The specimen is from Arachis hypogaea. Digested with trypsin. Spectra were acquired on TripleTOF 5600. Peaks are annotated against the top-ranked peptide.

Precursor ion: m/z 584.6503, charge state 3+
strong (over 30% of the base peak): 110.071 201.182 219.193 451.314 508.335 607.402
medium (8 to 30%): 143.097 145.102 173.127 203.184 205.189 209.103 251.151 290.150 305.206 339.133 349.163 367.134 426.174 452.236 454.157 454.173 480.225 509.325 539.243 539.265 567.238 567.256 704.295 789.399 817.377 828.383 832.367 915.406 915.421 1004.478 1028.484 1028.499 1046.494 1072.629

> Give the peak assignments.
451.314 [y1 +K(itraq8)] | 508.335 [y2 +G] | 607.402 [y3 +V] | 1072.629 [y8] | 1046.494 [b11] | 1028.484 [b11-H2O] | 173.127 [a2] | 367.134 [int GGDH] | 110.071 [imm. H] | 305.206 [tag ion]

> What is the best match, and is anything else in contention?
LSGGDHIHAGTVVGK(itraq8) (0.99)